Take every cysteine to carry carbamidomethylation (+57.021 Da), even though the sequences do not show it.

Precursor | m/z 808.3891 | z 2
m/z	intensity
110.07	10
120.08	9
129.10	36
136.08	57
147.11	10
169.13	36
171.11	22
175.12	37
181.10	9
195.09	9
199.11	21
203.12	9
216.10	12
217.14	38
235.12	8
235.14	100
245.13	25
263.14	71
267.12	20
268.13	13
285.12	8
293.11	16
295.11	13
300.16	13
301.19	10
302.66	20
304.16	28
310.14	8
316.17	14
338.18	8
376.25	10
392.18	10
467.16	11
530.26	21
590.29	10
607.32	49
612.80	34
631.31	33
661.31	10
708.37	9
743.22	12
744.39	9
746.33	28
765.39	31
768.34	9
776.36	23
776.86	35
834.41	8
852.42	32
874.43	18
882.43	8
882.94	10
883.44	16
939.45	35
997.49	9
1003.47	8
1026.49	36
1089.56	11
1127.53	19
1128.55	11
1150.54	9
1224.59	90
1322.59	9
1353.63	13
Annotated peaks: 175.12 -> y(1) | 607.32 -> y(5) | 708.37 -> y(6) | 765.39 -> y(7) | 852.42 -> y(8) | 939.45 -> y(9) | 1026.49 -> y(10) | 1127.53 -> y(11) | 1224.59 -> y(12) | 612.80 -> y(12) 2+ | 1353.63 -> y(13) | 263.14 -> b(2) | 392.18 -> b(3) | 590.29 -> b(5) | 834.41 -> y(8)-H2O | 245.13 -> b(2)-H2O | 746.33 -> b(7)-H2O | 235.14 -> a(2) | 171.11 -> int(PT-CO) | 181.10 -> int(PT-H2O) | 199.11 -> int(PT) | 293.11 -> int(YE) | 120.08 -> imm(F) | 136.08 -> imm(Y)
Ranking:
#1 VYEPTSSSGTPSTFR	0.99
Modifications: none
Elemental formula: C70H106N18O26
Calculated mass: 1614.7526 Da
Mass error: +6.9 ppm
Backbone bonds with an ion: 10 of 14
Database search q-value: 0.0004
Protein match: Embryo-specific protein 3 (LOC104582503, I1HCG8)
Residues: 137-151
Measured neutral mass: 1614.764 Da

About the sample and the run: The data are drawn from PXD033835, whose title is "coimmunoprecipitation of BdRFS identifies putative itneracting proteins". The sample was prepared from Brachypodium distachyon. Experimental condition: material: leaf; health: healthy; extract: co-immunoprecipitation eluate, in-gel trypsin digest. Proteins were cut into peptides with trypsin. MS2 spectra: HCD, acquired on Q Exactive HF.